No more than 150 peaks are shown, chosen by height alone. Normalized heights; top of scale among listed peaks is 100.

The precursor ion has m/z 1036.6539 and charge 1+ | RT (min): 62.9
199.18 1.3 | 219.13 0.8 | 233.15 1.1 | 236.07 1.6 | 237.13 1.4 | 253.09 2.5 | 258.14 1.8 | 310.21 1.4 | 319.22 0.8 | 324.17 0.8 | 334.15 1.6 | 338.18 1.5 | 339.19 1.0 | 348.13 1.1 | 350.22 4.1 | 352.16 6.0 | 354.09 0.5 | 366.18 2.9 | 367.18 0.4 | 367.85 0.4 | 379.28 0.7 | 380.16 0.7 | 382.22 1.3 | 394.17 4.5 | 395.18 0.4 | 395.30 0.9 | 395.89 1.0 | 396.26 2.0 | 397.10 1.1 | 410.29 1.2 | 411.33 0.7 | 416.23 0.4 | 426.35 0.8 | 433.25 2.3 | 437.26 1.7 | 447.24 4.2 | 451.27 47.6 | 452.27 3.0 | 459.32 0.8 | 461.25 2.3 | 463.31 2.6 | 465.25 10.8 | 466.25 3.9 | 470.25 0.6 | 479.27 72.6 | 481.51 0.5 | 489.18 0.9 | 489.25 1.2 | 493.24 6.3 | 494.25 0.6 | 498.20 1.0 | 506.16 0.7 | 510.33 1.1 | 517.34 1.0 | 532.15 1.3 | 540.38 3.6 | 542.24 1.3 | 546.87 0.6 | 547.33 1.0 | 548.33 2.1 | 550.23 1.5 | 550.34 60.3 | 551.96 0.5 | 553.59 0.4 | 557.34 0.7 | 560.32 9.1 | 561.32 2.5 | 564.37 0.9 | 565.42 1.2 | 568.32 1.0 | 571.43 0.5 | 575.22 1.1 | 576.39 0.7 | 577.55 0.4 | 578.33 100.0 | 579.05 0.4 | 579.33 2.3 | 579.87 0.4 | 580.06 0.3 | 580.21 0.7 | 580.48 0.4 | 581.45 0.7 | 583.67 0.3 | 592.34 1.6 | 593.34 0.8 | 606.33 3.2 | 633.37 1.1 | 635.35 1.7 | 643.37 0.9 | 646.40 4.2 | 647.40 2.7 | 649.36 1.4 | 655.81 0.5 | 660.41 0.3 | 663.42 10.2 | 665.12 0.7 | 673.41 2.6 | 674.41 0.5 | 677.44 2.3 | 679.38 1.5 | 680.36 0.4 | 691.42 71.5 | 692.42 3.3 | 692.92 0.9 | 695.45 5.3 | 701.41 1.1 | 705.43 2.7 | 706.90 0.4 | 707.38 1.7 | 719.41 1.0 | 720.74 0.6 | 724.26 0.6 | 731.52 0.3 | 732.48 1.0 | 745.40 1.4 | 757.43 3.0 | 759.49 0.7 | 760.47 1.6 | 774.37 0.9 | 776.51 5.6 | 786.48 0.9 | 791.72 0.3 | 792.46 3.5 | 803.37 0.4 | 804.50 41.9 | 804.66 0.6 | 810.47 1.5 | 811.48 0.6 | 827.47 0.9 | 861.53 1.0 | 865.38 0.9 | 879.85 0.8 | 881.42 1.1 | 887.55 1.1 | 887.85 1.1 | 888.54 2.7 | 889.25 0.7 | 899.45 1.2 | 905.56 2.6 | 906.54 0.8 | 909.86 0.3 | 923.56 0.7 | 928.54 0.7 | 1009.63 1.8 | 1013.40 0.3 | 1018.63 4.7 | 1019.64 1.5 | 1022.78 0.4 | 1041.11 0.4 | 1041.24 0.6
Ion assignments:
- y2 +TL, 233.15
- y4 +LL, 459.32
- y6 +HV, 695.45
- y7 +D, 810.47
- y8 +L, 923.56
- b4, 479.27
- b5 +V, 578.33
- b6 +L, 691.42
- b7 +L, 804.50
- b8 +T, 905.56
- y5-18, 540.38
- y6-18, 677.44
- y7-18, 792.46
- b4-18, 461.25
- b5-18, 560.32
- b6-18, 673.41
- b7-18, 786.48
- b8-18, 887.55
- a2, 199.18
- a4, 451.27
- a5, 550.34
- a6, 663.42
- a7, 776.51
- precursor-18, 1018.63
- internal HV, 237.13
- internal DH, 253.09
- internal HVL, 350.22
- internal DHV, 352.16
- internal LDH, 366.18
- internal HVLL, 463.31
- internal LDHV, 465.25
- internal LDH+i, 367.18
- a4+i, 452.27
- internal LDHV+i, 466.25
- b5-18+i, 561.32
- b5+i, 579.33
- b6-18+i, 674.41
- b6+i, 692.42
- y7+i, 811.48
- precursor-18+i, 1019.64
Proposed sequence: LLDHVLLTL - 99%
Formula: C49H85N11O13
Precursor mass error: +13.3 ppm
Bond coverage: 8 of 8
Organism: Homo sapiens
Stretches of unproven order: none

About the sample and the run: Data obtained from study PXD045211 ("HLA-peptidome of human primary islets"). Sample: Homo sapiens. Sample conditions: material: pancreatic islets; clinical group: non-diabetic donor; treatment: none (untreated); extract: HLA class I-bound peptides (W6/32 immunoprecipitation). Digestion: none; peptides measured without protease treatment. The instrument was timsTOF SCP.